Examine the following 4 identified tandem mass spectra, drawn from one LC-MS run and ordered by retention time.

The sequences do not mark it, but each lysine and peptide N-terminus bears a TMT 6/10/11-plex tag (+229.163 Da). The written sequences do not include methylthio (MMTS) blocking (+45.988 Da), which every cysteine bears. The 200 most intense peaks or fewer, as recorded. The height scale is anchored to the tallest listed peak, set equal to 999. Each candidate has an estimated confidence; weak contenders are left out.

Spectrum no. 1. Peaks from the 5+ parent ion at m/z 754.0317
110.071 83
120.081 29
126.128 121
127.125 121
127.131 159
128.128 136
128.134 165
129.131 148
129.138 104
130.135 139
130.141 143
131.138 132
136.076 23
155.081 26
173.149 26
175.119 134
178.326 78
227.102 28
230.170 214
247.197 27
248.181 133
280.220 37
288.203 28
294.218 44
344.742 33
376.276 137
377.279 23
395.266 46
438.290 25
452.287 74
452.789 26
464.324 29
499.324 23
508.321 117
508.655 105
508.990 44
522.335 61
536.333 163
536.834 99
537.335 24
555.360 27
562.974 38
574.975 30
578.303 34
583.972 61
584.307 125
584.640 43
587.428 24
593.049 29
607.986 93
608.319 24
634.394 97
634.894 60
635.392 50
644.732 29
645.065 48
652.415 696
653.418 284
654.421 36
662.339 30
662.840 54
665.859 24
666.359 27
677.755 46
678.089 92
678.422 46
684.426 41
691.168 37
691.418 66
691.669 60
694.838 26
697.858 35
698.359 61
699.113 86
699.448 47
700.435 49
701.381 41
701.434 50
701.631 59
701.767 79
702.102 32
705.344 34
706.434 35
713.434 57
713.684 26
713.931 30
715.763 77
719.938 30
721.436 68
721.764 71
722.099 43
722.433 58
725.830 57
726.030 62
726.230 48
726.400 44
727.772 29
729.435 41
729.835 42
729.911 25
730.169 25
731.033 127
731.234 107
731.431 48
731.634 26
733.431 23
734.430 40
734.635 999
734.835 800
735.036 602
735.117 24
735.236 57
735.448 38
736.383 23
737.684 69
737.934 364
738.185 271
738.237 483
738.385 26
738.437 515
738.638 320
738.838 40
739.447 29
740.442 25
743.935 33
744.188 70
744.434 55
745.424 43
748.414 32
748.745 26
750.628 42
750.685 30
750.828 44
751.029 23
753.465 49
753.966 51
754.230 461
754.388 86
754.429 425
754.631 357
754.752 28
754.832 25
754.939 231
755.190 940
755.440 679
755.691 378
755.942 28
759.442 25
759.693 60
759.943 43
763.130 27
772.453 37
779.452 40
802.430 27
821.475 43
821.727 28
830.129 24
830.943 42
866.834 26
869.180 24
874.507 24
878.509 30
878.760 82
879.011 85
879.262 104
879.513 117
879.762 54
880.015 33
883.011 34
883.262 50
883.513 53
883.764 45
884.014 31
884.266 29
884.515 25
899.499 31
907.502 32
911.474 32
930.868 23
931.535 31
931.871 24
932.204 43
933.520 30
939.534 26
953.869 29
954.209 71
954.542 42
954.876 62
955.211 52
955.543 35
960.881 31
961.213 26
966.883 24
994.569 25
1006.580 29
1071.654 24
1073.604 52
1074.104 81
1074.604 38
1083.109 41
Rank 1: KTTGGPAPVVRPAIAGVATTTSLRADS(+79.97)PPAVIR
Probability: 85%
Other contenders: none found
Formula: C157[13C]8H284N45[15N]2O50P
Source protein: Nascent polypeptide-associated complex subunit alpha, muscle-specific form (Naca, P70670)
Residues whose order the peaks leave open: P6-A7, P8-V9, V10-R11, P12-G16, T20-L23, R24-S27, P29-V31
Fragment ions:
* 175.12 = y1
* 288.20 = y2
* 555.36 = y5
* 652.42 = y6
* 587.43 = b1
* 294.22 = b1++
* 344.74 = b2++
* 395.27 = b3++
* 452.29 = b5++
* 1071.65 = b7
* 536.33 = b7++
* 634.39 = b9++
* 508.32 = b11+++
* 644.73 = b16+++
* 677.76 = b17+++
* 701.43 = b18+++
* 735.12 = b19+++
* 869.18 = b23+++
* 721.44 = y7-H3PO4
* 907.50 = y9-H3PO4
* 1073.60 = y22-H3PO4++
* 734.43 = parent-H3PO4^5
* 750.63 = parent-NH3^5
* 230.17 = tag ion
* 126.13 = tag reporter
* 127.13 = tag reporter
* 127.13 = tag reporter
* 128.13 = tag reporter
* 128.13 = tag reporter
* 129.13 = tag reporter
* 129.14 = tag reporter
* 130.14 = tag reporter
* 130.14 = tag reporter
* 131.14 = tag reporter
* 452.79 = b5++ isotope
* 508.66 = b11+++ isotope
* 508.99 = b11+++ 2nd isotope
* 536.83 = b7++ isotope
* 537.34 = b7++ 2nd isotope
* 634.89 = b9++ isotope
* 635.39 = b9++ 2nd isotope
* 645.07 = b16+++ isotope
* 653.42 = y6 isotope
* 654.42 = y6 2nd isotope
* 678.09 = b17+++ isotope
* 678.42 = b17+++ 2nd isotope
* 701.77 = b18+++ isotope
* 702.10 = b18+++ 2nd isotope
* 735.45 = b19+++ isotope
* 750.83 = parent-NH3^5 isotope
* 751.03 = parent-NH3^5 2nd isotope
* 1074.10 = y22-H3PO4++ isotope
* 1074.60 = y22-H3PO4++ 2nd isotope

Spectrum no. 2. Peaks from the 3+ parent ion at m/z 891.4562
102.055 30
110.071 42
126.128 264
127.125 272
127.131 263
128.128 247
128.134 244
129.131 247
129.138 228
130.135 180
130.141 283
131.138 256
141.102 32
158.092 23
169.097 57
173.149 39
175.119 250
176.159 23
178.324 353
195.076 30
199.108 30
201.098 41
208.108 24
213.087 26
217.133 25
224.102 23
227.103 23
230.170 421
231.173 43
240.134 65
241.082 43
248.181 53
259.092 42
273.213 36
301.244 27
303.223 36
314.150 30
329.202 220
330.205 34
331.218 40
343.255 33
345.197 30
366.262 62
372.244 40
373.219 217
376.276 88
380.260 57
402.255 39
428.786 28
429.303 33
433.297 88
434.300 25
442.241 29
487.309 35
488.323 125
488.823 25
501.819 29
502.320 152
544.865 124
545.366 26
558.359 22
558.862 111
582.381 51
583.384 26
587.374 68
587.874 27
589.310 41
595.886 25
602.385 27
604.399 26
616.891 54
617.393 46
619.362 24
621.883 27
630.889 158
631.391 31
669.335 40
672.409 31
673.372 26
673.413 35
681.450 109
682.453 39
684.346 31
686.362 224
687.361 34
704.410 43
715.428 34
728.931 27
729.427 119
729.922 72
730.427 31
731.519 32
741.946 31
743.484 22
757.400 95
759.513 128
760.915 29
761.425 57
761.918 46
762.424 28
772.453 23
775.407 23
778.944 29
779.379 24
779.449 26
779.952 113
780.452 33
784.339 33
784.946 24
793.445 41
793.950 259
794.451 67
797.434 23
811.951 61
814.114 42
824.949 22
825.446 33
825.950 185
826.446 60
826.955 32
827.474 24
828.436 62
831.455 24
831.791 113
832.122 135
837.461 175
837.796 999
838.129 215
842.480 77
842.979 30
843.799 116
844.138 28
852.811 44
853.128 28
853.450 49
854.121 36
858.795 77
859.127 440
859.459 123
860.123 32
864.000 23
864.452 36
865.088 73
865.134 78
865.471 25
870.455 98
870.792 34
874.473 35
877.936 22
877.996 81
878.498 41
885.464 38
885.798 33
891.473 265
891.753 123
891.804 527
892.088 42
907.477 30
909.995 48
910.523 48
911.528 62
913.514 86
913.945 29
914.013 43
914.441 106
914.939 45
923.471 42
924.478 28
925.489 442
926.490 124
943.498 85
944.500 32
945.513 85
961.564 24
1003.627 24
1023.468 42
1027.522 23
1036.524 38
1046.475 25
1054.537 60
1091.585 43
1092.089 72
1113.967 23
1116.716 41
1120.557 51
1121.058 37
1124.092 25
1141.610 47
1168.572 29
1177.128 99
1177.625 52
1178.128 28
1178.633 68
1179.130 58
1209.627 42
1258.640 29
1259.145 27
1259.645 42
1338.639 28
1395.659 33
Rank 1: TAKPFLGSM(+15.99)NQPAAPFS(+79.97)PTR
Probability: 90%
Other contenders: none found
Formula: C111[13C]8H189N28[15N]2O35PS
Source protein: Synaptopodin-2 (Synpo2, Q91YE8)
Residues whose order the peaks leave open: P12-A14, P15-S17, P18-T19
Fragment ions:
* 175.12 = y1
* 373.22 = y3
* 784.34 = y6
* 1023.47 = y9
* 331.22 = b1
* 402.26 = b2
* 759.51 = b3
* 380.26 = b3++
* 428.79 = b4++
* 1003.63 = b5
* 502.32 = b5++
* 1116.72 = b6
* 558.86 = b6++
* 587.37 = b7++
* 630.89 = b8++
* 704.41 = b9++
* 761.43 = b10++
* 158.09 = y1-NH3
* 442.24 = y4-H3PO4
* 589.31 = y5-H3PO4
* 686.36 = y6-H3PO4
* 757.40 = y7-H3PO4
* 828.44 = y8-H3PO4
* 925.49 = y9-H3PO4
* 621.88 = b8-H2O++
* 303.22 = a1
* 731.52 = a3
* 858.80 = parent-H3PO4+++
* 885.46 = parent-H2O+++
* 240.13 = internal-PAA
* 602.39 = internal-KPF
* 230.17 = tag ion
* 126.13 = tag reporter
* 127.13 = tag reporter
* 127.13 = tag reporter
* 128.13 = tag reporter
* 128.13 = tag reporter
* 129.13 = tag reporter
* 129.14 = tag reporter
* 130.14 = tag reporter
* 130.14 = tag reporter
* 131.14 = tag reporter
* 231.17 = tag ion isotope
* 587.87 = b7++ isotope
* 631.39 = b8++ isotope
* 687.36 = y6-H3PO4 isotope
* 885.80 = parent-H2O+++ isotope
* 926.49 = y9-H3PO4 isotope

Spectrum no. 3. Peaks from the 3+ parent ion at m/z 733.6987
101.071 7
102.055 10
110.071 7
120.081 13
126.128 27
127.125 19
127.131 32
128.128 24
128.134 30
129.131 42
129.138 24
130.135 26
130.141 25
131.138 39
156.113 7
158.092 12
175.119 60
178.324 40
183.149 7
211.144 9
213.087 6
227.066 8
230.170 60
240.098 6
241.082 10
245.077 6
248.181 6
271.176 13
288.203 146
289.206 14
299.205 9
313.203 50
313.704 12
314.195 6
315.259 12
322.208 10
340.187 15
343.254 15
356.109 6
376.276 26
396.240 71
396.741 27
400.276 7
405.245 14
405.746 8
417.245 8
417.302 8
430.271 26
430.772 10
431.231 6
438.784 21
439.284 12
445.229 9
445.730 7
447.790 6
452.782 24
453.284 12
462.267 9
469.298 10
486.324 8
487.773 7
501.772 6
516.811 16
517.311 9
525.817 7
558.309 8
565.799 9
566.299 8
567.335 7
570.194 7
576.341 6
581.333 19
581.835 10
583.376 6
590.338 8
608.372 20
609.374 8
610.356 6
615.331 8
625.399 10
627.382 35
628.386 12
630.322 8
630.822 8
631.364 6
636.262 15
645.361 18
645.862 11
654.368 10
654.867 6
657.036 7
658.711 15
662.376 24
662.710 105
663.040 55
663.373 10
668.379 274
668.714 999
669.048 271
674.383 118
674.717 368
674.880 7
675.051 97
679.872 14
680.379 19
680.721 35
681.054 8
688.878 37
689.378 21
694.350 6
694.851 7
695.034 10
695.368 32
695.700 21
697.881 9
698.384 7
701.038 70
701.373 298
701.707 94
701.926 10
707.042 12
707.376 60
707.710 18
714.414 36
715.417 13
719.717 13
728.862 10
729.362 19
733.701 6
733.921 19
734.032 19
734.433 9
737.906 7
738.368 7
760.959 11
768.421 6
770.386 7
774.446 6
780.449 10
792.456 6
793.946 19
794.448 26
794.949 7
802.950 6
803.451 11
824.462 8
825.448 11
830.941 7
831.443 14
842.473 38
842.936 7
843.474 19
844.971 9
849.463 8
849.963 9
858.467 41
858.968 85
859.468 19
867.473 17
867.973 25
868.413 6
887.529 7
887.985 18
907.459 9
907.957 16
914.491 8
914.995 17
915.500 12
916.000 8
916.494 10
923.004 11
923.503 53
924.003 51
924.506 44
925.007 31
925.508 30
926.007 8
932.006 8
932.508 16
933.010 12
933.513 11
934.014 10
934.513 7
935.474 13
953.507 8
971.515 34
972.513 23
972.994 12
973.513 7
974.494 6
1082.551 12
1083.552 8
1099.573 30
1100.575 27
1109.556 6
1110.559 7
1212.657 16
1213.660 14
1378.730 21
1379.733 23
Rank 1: LGS(+79.97)RPS(+79.97)IQEQSPLELR
Probability: 99%
Other contenders: none found
Formula: C85[13C]4H154N25[15N]O34P2
Source protein: Xin actin-binding repeat-containing protein 1 (Xirp1, O70373)
Residues whose order the peaks leave open: S3-S6, P12-L13
Fragment ions:
* 175.12 = y1
* 288.20 = y2
* 417.25 = y3
* 627.38 = y5
* 314.20 = y5++
* 714.41 = y6
* 842.47 = y7
* 971.52 = y8
* 1099.57 = y9
* 1212.66 = y10
* 343.25 = b1
* 400.28 = b2
* 158.09 = y1-NH3
* 271.18 = y2-NH3
* 610.36 = y5-NH3
* 824.46 = y7-H2O
* 825.45 = y7-NH3
* 953.51 = y8-H2O
* 1082.55 = y9-NH3
* 1378.73 = y12-H3PO4
* 469.30 = b3-H3PO4
* 625.40 = b4-H3PO4
* 313.20 = b4-H3PO4++
* 445.23 = b6-H3PO4++
* 501.77 = b7-H3PO4++
* 565.80 = b8-H3PO4++
* 630.32 = b9-H3PO4++
* 694.35 = b10-H3PO4++
* 842.94 = b13-H3PO4++
* 907.46 = b14-H3PO4++
* 315.26 = a1
* 701.04 = parent-H3PO4+++
* 733.70 = parent+++
* 101.07 = immonium Q
* 102.06 = immonium E
* 230.17 = tag ion
* 126.13 = tag reporter
* 127.13 = tag reporter
* 127.13 = tag reporter
* 128.13 = tag reporter
* 128.13 = tag reporter
* 129.13 = tag reporter
* 129.14 = tag reporter
* 130.14 = tag reporter
* 130.14 = tag reporter
* 131.14 = tag reporter
* 289.21 = y2 isotope
* 313.70 = b4-H3PO4++ isotope
* 445.73 = b6-H3PO4++ isotope
* 566.30 = b8-H3PO4++ isotope
* 628.39 = y5 isotope
* 630.82 = b9-H3PO4++ isotope
* 694.85 = b10-H3PO4++ isotope
* 715.42 = y6 isotope
* 843.47 = y7 isotope
* 907.96 = b14-H3PO4++ isotope
* 972.51 = y8 isotope
* 973.51 = y8 2nd isotope
* 1083.55 = y9-NH3 isotope
* 1100.58 = y9 isotope
* 1213.66 = y10 isotope
* 1379.73 = y12-H3PO4 isotope

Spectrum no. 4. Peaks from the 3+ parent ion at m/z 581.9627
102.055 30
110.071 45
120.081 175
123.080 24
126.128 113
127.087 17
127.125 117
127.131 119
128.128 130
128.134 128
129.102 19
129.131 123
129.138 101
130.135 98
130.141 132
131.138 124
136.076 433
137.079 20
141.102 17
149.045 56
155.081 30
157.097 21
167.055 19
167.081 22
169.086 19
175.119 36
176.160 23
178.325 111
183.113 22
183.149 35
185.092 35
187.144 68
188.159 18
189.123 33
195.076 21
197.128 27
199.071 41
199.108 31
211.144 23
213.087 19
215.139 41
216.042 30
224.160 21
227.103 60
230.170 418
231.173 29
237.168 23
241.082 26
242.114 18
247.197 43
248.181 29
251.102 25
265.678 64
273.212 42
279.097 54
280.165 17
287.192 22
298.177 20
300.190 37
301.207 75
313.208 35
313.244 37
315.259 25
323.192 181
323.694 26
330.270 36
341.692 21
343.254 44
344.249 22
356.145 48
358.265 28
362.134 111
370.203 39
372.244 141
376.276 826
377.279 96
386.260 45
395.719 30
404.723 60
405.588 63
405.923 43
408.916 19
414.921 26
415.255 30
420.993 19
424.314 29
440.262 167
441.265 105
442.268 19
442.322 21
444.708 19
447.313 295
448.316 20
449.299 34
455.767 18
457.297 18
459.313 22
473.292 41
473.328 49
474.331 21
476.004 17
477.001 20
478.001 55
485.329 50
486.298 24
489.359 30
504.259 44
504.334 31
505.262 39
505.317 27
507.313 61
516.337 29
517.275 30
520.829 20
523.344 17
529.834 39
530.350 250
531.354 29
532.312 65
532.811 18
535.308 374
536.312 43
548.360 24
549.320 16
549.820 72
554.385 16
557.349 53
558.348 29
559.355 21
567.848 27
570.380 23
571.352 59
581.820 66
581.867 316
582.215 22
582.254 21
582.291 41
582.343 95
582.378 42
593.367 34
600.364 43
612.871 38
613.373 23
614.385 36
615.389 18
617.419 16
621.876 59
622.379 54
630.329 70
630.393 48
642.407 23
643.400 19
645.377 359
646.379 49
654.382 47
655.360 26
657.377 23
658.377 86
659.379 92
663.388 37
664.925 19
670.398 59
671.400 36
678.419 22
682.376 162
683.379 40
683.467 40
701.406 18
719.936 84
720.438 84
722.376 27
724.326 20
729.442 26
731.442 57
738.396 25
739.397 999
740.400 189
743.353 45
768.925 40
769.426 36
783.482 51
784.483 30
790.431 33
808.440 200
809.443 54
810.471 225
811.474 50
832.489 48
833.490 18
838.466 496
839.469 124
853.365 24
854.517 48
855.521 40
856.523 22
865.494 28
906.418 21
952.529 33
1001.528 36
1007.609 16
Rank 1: AAYFGVYDT(+79.97)AK
Probability: 99%
Other contenders: none found
Formula: C73[13C]8H121N14[15N]2O24P
Source protein: ADP/ATP translocase 1 (Slc25a4, P48962)
Residues whose order the peaks leave open: D8-T9
Fragment ions:
* 376.28 = y1
* 447.31 = y2
* 224.16 = y2++
* 743.35 = y4
* 906.42 = y5
* 301.21 = b1
* 372.24 = b2
* 535.31 = b3
* 682.38 = b4
* 739.40 = b5
* 838.47 = b6
* 1001.53 = b7
* 358.27 = y1-H2O
* 530.35 = y3-H3PO4
* 265.68 = y3-H3PO4++
* 645.38 = y4-H3PO4
* 323.19 = y4-H3PO4++
* 808.44 = y5-H3PO4
* 404.72 = y5-H3PO4++
* 444.71 = y5-H2O++
* 273.21 = a1
* 344.25 = a2
* 507.31 = a3
* 654.38 = a4
* 810.47 = a6
* 129.10 = internal-GV-CO
* 157.10 = internal-GV
* 251.10 = internal-YD-CO
* 279.10 = internal-YD
* 120.08 = immonium F
* 136.08 = immonium Y
* 230.17 = tag ion
* 126.13 = tag reporter
* 127.13 = tag reporter
* 127.13 = tag reporter
* 128.13 = tag reporter
* 128.13 = tag reporter
* 129.13 = tag reporter
* 129.14 = tag reporter
* 130.14 = tag reporter
* 130.14 = tag reporter
* 131.14 = tag reporter
* 137.08 = immonium Y isotope
* 231.17 = tag ion isotope
* 323.69 = y4-H3PO4++ isotope
* 377.28 = y1 isotope
* 448.32 = y2 isotope
* 531.35 = y3-H3PO4 isotope
* 536.31 = b3 isotope
* 646.38 = y4-H3PO4 isotope
* 683.38 = b4 isotope
* 740.40 = b5 isotope
* 809.44 = y5-H3PO4 isotope
* 811.47 = a6 isotope
* 839.47 = b6 isotope

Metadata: Sample: Mus musculus. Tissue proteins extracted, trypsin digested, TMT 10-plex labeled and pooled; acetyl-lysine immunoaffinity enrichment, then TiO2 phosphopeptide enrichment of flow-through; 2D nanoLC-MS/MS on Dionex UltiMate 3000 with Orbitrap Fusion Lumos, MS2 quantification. Peptides were generated by digestion with trypsin. Recorded on Orbitrap Fusion Lumos.